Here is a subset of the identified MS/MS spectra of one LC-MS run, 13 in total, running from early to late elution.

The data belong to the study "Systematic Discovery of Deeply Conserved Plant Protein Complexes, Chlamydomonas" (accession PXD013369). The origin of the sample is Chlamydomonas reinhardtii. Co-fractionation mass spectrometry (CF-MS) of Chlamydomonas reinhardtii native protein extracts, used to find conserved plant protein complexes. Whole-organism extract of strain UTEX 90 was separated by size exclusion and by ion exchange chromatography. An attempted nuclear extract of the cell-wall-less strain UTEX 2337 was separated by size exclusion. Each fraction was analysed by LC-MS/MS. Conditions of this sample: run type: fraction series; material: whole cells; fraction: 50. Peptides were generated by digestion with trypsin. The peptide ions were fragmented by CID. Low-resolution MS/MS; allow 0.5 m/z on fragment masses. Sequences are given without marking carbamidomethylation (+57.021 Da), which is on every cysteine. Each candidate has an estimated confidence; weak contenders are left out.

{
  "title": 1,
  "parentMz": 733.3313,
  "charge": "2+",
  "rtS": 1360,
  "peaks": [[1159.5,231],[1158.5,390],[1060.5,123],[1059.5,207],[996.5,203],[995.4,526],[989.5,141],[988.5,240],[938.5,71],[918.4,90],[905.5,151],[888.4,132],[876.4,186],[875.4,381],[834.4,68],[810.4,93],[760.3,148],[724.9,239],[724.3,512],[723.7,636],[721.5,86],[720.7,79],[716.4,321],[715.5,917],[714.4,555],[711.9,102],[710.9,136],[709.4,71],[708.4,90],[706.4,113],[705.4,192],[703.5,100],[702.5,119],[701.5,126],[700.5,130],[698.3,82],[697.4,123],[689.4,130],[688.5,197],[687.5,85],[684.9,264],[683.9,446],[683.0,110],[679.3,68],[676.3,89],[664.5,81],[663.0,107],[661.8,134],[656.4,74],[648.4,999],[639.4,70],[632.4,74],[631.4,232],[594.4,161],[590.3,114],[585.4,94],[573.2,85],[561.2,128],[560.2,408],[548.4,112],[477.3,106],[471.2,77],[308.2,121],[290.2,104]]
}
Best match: AVHYGQFDCSGPK
Confidence in the match: very strong
Mods: only the fixed ones; Order not fixed by the main ion series: A1-V2, F7-D8, C9-K13
Annotated peaks: b3-H2O = 290.2 | b3 = 308.2 | b4 = 471.2 | y5 = 548.4 | y11²⁺ = 648.4 | b6 = 656.4 | precursor-H2O²⁺ = 724.3 | y7 = 810.4 | b8 = 918.4 | y8 = 938.5 | y9 = 995.4 | y9 M+1 = 996.5 | y10 = 1158.5 | y10 M+1 = 1159.5

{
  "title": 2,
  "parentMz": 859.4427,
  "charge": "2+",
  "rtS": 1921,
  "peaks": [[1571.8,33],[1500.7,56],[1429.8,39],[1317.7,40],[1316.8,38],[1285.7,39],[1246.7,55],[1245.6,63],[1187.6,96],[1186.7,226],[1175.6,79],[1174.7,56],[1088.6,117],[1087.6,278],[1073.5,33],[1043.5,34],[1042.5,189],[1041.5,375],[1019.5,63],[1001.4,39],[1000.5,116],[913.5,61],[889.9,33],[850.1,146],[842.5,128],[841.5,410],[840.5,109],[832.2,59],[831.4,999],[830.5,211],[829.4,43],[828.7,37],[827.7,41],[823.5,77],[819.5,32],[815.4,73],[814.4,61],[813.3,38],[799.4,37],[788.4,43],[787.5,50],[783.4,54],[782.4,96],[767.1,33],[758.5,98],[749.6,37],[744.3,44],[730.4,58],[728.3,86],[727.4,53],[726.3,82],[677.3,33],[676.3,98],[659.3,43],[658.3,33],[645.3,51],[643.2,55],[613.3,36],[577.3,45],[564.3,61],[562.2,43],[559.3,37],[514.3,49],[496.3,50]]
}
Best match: TTTEVVSSMHTAALAAK
Confidence in the match: very strong
Mods: none; Order not fixed by the main ion series: T3-E4
Annotated peaks: b5-H2O = 514.3 | b6-H2O = 613.3 | y7 = 645.3 | y15²⁺ = 758.5 | y8 = 782.4 | y8 M+1 = 783.4 | b8-H2O = 787.5 | y9 = 913.5 | y10 = 1000.5 | y10 M+1 = 1001.4 | b10 = 1073.5 | y11 = 1087.6 | y11 M+1 = 1088.6 | b11 = 1174.7 | y12 = 1186.7 | y12 M+1 = 1187.6 | b12 = 1245.6 | b12 M+1 = 1246.7 | y13 = 1285.7 | b13 = 1316.8 | b14 = 1429.8 | b15 = 1500.7 | b16 = 1571.8

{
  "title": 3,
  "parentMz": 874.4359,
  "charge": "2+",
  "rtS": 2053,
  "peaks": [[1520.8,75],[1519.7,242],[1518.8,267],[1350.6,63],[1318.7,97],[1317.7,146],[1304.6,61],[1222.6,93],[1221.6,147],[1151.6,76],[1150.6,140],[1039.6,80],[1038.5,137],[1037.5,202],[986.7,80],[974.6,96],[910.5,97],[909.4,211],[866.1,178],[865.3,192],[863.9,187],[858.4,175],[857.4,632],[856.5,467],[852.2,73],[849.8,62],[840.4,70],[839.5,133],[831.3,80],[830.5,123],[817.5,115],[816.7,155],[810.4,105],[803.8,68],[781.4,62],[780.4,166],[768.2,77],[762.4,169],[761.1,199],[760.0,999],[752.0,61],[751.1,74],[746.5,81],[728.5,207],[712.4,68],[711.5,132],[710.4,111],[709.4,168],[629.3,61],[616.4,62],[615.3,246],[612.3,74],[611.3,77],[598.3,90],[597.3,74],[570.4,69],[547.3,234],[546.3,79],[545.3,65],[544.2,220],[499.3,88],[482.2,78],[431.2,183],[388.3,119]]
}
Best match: TKPAEALQEAYDAGQR
Confidence in the match: very strong
Mods: none; Order not fixed by the main ion series: T1-K2, P3-A4, A13-R16
Annotated peaks: y4 = 431.2 | a5 = 499.3 | y5 = 546.3 | a6 = 570.4 | b6 = 598.3 | y11²⁺ = 611.3 | y6 = 709.4 | b7 = 711.5 | b7 M+1 = 712.4 | y14²⁺ = 760.0 | y7-H2O = 762.4 | y7 = 780.4 | y7 M+1 = 781.4 | b8 = 839.5 | b8 M+1 = 840.4 | precursor-H2O²⁺ = 865.3 | y8 = 909.4 | y8 M+1 = 910.5 | y9 = 1037.5 | y9 M+1 = 1038.5 | b10 = 1039.6 | y10 = 1150.6 | y10 M+1 = 1151.6 | y11 = 1221.6 | y11 M+1 = 1222.6 | b12 = 1317.7 | b12 M+1 = 1318.7 | y12 = 1350.6 | y14 = 1518.8 | y14 M+1 = 1519.7

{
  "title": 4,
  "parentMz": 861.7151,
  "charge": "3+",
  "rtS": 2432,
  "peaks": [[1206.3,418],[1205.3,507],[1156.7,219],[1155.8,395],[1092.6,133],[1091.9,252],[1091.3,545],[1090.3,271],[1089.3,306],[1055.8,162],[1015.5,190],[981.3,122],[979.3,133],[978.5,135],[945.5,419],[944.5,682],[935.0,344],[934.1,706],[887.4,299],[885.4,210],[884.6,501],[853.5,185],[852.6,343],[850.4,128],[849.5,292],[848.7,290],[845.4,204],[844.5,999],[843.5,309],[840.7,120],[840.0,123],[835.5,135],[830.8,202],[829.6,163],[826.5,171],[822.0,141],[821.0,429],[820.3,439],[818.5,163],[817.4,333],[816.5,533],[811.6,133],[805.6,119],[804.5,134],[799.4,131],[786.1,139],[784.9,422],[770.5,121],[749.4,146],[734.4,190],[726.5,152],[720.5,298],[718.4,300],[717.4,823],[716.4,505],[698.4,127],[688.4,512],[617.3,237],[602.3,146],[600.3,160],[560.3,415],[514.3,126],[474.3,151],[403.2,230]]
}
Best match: HVEEEEVEEEEAEAGAVDQAEVR
Confidence in the match: very strong
Mods: none; Order not fixed by the main ion series: H1-V7, E9-A12
Annotated peaks: y3 = 403.2 | y4 = 474.3 | y5 = 602.3 | y6 = 717.4 | y6 M+1 = 718.4 | b12²⁺ = 720.5 | b13²⁺ = 784.9 | b14-H2O²⁺ = 811.6 | y7 = 816.5 | y7 M+1 = 817.4 | b14²⁺ = 820.3 | b15-H2O²⁺ = 840.0 | b15²⁺ = 848.7 | b7 = 852.6 | b7 M+1 = 853.5 | b16²⁺ = 884.6 | y8 = 887.4 | b17²⁺ = 934.1 | y9 = 944.5 | y9 M+1 = 945.5 | b8 = 981.3 | y10 = 1015.5 | b20²⁺ = 1091.3 | b21²⁺ = 1155.8 | b22²⁺ = 1205.3

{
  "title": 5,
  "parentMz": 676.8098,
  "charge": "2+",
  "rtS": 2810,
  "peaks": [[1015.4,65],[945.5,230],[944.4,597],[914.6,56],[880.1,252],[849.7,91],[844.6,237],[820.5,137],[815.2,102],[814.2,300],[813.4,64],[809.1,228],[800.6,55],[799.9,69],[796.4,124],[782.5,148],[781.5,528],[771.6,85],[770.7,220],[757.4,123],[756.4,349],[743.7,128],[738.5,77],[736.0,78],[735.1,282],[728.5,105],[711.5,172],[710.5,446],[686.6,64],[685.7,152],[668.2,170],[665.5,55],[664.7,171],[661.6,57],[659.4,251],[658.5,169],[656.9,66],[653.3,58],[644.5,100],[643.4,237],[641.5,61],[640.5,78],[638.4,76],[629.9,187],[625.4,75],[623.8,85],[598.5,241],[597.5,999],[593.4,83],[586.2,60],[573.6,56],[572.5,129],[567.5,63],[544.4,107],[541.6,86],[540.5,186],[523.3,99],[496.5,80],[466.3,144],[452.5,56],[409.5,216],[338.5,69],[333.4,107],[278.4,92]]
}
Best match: YGGMYAIGMAYR
Confidence in the match: very strong
Mods: none; Order not fixed by the main ion series: Y1-G3, M4-Y5, M9-A10, Y11-R12
Annotated peaks: b3 = 278.4 | y2 = 338.5 | y3 or b4 = 409.5 | y4-NH3 = 523.3 | y4 = 540.5 | y4 M+1 = 541.6 | a5 = 544.4 | b5 = 572.5 | b5 M+1 = 573.6 | y5 = 597.5 | y5 M+1 = 598.5 | b6-H2O = 625.4 | b6 = 643.4 | b6 M+1 = 644.5 | precursor-H2O²⁺ = 668.2 | y6 = 710.5 | y6 M+1 = 711.5 | b7-H2O = 738.5 | b7 = 756.4 | b7 M+1 = 757.4 | y7 = 781.5 | y7 M+1 = 782.5 | b8 = 813.4 | y8 or b9 = 944.4 | b10 = 1015.4

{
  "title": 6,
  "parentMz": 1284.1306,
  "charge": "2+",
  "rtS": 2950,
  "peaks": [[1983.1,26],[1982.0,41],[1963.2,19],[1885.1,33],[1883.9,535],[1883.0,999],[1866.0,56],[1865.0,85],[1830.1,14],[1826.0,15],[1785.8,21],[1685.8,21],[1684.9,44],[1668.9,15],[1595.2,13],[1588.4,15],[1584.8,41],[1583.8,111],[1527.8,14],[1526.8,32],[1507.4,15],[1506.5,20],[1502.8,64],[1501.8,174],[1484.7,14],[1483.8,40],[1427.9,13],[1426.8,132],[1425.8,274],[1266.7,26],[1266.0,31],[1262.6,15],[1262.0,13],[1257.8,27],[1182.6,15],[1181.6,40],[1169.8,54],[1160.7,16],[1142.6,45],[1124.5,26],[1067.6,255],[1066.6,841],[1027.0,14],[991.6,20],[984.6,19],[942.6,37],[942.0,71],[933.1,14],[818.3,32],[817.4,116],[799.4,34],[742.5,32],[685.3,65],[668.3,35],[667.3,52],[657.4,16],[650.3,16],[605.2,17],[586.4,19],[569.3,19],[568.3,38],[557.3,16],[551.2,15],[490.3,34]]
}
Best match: TQGVEAVPTTGTPFDPNIHDAIMR
Confidence in the match: very strong
Mods: none; Order not fixed by the main ion series: T1-Q2, G3-A6, P13-F14, P16-I18, H19-D20, A21-R24
Annotated peaks: y4 = 490.3 | b6-H2O = 568.3 | b6 = 586.4 | b7-H2O = 667.3 | b7 = 685.3 | y6 = 742.5 | y17²⁺ = 942.0 | b10 = 984.6 | y18²⁺ = 991.6 | y9 = 1066.6 | y9 M+1 = 1067.6 | b12-H2O = 1124.5 | b12 = 1142.6 | y22²⁺ = 1169.8 | y10 = 1181.6 | y10 M+1 = 1182.6 | y12 = 1425.8 | y12 M+1 = 1426.8 | b15-H2O = 1483.8 | b15 = 1501.8 | b15 M+1 = 1502.8 | y13 = 1526.8 | y13 M+1 = 1527.8 | y14 = 1583.8 | y14 M+1 = 1584.8 | y16 = 1785.8 | b18 = 1826.0 | y17-H2O = 1865.0 | y17 = 1883.0 | y17 M+1 = 1883.9 | y18 = 1982.0 | y18 M+1 = 1983.1

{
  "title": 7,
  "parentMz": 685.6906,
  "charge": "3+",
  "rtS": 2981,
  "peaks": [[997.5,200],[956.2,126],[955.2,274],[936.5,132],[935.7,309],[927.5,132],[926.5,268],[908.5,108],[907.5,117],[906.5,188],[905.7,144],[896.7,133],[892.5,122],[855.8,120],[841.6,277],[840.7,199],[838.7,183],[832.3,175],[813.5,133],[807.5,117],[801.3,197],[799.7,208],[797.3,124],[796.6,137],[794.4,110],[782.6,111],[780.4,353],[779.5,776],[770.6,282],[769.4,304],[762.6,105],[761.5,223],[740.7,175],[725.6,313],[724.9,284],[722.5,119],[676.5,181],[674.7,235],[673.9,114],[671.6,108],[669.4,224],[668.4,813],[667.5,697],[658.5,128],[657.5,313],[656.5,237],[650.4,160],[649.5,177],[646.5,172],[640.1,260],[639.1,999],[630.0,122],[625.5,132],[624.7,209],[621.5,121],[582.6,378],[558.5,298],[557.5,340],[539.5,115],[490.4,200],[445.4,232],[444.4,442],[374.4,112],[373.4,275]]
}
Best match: KGQCIGYVEQLGTFVEVK
Confidence in the match: very strong
Mods: only the fixed ones; Order not fixed by the main ion series: K1-G2, Q3-Y7, E9-Q10, F14-E16, V17-K18
Annotated peaks: b10²⁺ = 582.6 | y5 = 621.5 | b11²⁺ = 639.1 | b12²⁺ = 667.5 | y6 = 722.5 | y7 = 779.5 | y7 M+1 = 780.4 | b7 = 807.5 | y8 = 892.5 | b16²⁺ = 905.7 | b8 = 906.5 | b8 M+1 = 907.5 | y16²⁺ = 935.7 | b17²⁺ or y17-H2O²⁺ = 955.2

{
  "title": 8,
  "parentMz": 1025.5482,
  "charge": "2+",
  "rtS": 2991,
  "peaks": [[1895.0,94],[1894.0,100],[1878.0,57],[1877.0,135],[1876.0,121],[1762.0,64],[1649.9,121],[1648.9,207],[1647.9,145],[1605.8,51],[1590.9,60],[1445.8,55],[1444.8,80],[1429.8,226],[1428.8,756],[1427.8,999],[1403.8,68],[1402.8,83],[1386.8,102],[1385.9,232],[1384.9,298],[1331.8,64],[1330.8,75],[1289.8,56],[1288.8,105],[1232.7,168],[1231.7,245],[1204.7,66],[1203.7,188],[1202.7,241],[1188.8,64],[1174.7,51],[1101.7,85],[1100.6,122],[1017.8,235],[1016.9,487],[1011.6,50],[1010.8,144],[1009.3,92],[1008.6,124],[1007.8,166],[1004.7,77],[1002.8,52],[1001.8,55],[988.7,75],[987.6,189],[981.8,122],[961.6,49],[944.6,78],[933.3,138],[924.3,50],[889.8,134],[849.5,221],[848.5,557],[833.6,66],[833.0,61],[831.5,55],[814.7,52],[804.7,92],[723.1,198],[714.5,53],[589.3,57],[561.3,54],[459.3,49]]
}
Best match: ANSLGYPVMIRPSYVLGGR
Confidence in the match: very strong
Mods: none; Order not fixed by the main ion series: A1-S3, P7-I10, P12-V15
Annotated peaks: b6-NH3 = 589.3 | y13²⁺ = 723.1 | y14²⁺ = 804.7 | y8-NH3 = 831.5 | y15²⁺ = 833.0 | y8 = 848.5 | y8 M+1 = 849.5 | y16²⁺ = 889.8 | y17-H2O²⁺ = 924.3 | y17²⁺ or b9 = 933.3 | y9-NH3 = 987.6 | y9-NH3 M+1 = 988.7 | y9 = 1004.7 | precursor-H2O²⁺ = 1016.9 | y10-NH3 = 1100.6 | y10-NH3 M+1 = 1101.7 | a11 = 1174.7 | b11 = 1202.7 | b11 M+1 = 1203.7 | y11-NH3 = 1231.7 | y11-NH3 M+1 = 1232.7 | y12-NH3 = 1330.8 | y12-NH3 M+1 = 1331.8 | y13-NH3 = 1427.8 | y13-NH3 M+1 = 1428.8 | y13 = 1444.8 | y13 M+1 = 1445.8 | y14-NH3 = 1590.9 | y15-NH3 = 1647.9 | b15 = 1648.9 | b15 M+1 = 1649.9 | b16 = 1762.0 | b18 = 1876.0 | b18 M+1 = 1877.0

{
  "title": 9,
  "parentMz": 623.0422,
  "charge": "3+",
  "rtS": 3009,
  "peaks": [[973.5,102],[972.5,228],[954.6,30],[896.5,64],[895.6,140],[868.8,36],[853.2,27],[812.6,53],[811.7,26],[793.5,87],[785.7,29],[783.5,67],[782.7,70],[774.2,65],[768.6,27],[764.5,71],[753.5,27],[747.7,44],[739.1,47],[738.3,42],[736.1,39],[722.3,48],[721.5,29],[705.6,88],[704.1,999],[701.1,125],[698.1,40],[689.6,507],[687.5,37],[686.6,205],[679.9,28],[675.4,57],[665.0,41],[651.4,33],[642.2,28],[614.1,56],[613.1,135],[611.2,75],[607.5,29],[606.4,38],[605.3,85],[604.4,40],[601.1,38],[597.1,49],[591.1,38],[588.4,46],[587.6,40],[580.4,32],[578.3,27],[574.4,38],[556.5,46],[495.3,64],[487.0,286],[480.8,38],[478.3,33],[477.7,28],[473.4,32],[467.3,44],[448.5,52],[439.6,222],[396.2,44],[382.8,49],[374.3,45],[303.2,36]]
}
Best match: RLALQLSIPTVTTVAGAR
Confidence in the match: very strong
Mods: none; Order not fixed by the main ion series: R1-I8, P9-V11, G16-R18
Annotated peaks: y3 = 303.2 | y4 = 374.3 | y5 = 473.4 | y10²⁺ = 487.0 | y6 = 574.4 | y7 = 675.4 | b8 = 895.6 | b8 M+1 = 896.5 | y10 = 972.5 | y10 M+1 = 973.5

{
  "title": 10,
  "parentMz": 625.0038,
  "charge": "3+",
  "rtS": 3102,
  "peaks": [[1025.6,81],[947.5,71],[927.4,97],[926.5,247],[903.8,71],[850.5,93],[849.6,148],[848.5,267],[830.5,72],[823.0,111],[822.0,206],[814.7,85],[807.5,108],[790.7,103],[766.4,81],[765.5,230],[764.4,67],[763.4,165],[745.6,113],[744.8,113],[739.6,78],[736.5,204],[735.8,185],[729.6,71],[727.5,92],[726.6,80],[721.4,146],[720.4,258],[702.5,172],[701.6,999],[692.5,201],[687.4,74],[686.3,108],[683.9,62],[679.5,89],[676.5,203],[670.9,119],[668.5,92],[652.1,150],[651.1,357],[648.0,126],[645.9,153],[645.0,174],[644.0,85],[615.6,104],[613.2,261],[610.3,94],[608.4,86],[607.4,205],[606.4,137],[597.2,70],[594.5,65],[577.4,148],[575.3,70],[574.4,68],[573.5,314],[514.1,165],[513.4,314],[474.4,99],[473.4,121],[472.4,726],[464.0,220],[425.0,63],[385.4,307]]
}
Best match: HAALALDAYVQFTSPIR
Confidence in the match: very strong
Mods: none; Order not fixed by the main ion series: H1-A8, P15-R17
Annotated peaks: y3 = 385.4 | y7²⁺ = 425.0 | b9²⁺ = 464.0 | y4 = 472.4 | y4 M+1 = 473.4 | b10²⁺ = 513.4 | y5 = 573.5 | y5 M+1 = 574.4 | b6 or b11²⁺ = 577.4 | b12²⁺ = 651.1 | b7 or b13-H2O²⁺ = 692.5 | b13²⁺ = 701.6 | y6 = 720.4 | y6 M+1 = 721.4 | b14²⁺ = 744.8 | b8 = 763.4 | b8 M+1 = 764.4 | y7-H2O = 830.5 | y7 = 848.5 | y7 M+1 = 849.6 | b9 = 926.5 | b9 M+1 = 927.4 | y8 = 947.5 | b10 = 1025.6

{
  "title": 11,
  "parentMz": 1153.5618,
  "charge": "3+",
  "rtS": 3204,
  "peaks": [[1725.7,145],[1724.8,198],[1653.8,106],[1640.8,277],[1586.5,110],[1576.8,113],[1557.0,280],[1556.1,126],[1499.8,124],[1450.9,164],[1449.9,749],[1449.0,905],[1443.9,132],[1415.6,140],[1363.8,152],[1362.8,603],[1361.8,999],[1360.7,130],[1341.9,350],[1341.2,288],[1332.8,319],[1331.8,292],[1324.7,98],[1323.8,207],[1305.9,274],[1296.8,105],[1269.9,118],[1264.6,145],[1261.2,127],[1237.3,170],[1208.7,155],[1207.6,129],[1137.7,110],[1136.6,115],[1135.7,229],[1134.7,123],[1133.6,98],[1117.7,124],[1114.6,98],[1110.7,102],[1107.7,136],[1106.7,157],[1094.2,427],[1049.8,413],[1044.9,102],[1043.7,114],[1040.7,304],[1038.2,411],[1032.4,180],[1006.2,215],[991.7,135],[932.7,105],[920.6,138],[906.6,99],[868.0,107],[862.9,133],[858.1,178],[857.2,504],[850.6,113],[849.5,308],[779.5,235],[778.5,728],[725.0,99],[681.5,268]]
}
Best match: VNVFLQQHNQDGSDAASAQSPGTDAAAPFFVLR
Confidence in the match: very strong
Mods: none; Order not fixed by the main ion series: V1-L5, Q6-Q10, G12-A15, P28-V31, L32-R33
Annotated peaks: y5 or y13²⁺ = 681.5 | y14²⁺ = 725.0 | y6 = 778.5 | y6 M+1 = 779.5 | y7 = 849.5 | y7 M+1 = 850.6 | b16²⁺ = 862.9 | y17²⁺ = 868.0 | b17²⁺ = 906.6 | y8 = 920.6 | y9 = 991.7 | b19²⁺ = 1006.2 | b20²⁺ or y30³⁺ = 1049.8 | y10 = 1106.7 | y10 M+1 = 1107.7 | y11 = 1207.6 | b10 = 1208.7 | b25-H2O²⁺ = 1261.2 | y12 = 1264.6 | b26-H2O²⁺ = 1296.8 | b26²⁺ = 1305.9 | b11 = 1323.8 | b11 M+1 = 1324.7 | b27²⁺ = 1341.2 | y13 = 1361.8 | y13 M+1 = 1362.8 | y28²⁺ = 1443.9 | y14 = 1449.0 | y14 M+1 = 1449.9 | y15 = 1576.8 | b31²⁺ = 1586.5 | b15 = 1653.8 | b16 = 1724.8 | b16 M+1 = 1725.7

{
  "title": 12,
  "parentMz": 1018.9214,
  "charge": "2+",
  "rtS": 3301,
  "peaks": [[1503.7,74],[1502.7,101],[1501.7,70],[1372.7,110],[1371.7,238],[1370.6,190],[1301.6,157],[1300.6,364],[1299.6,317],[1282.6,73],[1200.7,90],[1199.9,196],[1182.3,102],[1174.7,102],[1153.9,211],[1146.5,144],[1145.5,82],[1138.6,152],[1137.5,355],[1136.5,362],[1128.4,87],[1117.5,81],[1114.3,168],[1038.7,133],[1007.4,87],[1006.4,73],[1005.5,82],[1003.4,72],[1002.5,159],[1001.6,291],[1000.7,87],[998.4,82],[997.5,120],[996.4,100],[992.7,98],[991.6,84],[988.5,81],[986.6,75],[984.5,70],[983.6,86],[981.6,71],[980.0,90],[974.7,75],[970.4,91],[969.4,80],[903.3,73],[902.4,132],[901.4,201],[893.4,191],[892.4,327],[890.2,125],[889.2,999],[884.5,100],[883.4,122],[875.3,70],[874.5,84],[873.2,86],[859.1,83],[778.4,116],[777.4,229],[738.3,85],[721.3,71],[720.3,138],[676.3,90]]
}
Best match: EGWYMAYIMDTNEEER
Confidence in the match: strong
Mods: none; Order not fixed by the main ion series: E1-Y4, I8-M9, N12-R16
Annotated peaks: y5 = 676.3 | b6-H2O = 720.3 | b6 = 738.3 | y6 = 777.4 | y6 M+1 = 778.4 | b7-H2O = 883.4 | y7 = 892.4 | y7 M+1 = 893.4 | b7 = 901.4 | b7 M+1 = 902.4 | a8 = 986.6 | b8-H2O = 996.4 | a9 = 1117.5 | y9 = 1136.5 | b9 = 1145.5 | y10-NH3 = 1282.6 | y10 = 1299.6 | y11 = 1370.6 | y12 = 1501.7

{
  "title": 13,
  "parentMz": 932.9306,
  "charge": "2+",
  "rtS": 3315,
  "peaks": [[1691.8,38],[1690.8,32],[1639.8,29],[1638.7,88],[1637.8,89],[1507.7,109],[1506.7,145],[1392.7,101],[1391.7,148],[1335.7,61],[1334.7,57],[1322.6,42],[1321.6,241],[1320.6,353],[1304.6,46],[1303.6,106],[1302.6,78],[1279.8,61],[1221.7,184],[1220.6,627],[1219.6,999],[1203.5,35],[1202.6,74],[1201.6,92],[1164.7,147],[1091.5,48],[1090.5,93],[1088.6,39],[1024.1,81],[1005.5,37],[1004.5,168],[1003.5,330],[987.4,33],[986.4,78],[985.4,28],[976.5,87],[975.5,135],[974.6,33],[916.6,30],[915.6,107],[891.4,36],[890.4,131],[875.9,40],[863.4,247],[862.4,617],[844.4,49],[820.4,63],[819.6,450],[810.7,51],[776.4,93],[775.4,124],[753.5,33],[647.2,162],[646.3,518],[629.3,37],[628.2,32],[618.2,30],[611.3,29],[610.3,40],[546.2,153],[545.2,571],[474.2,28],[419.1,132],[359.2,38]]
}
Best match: NIMDGDPFLSETPSWR
Confidence in the match: very strong
Mods: none; Order not fixed by the main ion series: P7-F8, E11-T12, P13-W15
Annotated peaks: b3 = 359.2 | b4 = 474.2 | y4 = 545.2 | y4 M+1 = 546.2 | y10²⁺ = 610.3 | a6 = 618.2 | b6-H2O = 628.2 | b6-NH3 = 629.3 | b6 or y5 = 646.3 | y6 = 775.4 | y14²⁺ = 819.6 | y7-H2O = 844.4 | y7 = 862.4 | y7 M+1 = 863.4 | y15²⁺ = 875.9 | b8 = 890.4 | b8 M+1 = 891.4 | y8 = 975.5 | y8 M+1 = 976.5 | b9-H2O = 985.4 | b9-NH3 = 986.4 | b9-NH3 M+1 = 987.4 | b9 = 1003.5 | b9 M+1 = 1004.5 | b10 = 1090.5 | b10 M+1 = 1091.5 | b11-H2O or y10-H2O = 1201.6 | y10 = 1219.6 | y10 M+1 = 1220.6 | b12-H2O = 1302.6 | b12-NH3 = 1303.6 | b12-NH3 M+1 = 1304.6 | b12 = 1320.6 | b12 M+1 = 1321.6 | y11 = 1334.7 | y12 = 1391.7 | y12 M+1 = 1392.7 | y13 = 1506.7 | y13 M+1 = 1507.7 | y14 = 1637.8 | y14 M+1 = 1638.7 | b15 = 1690.8 | b15 M+1 = 1691.8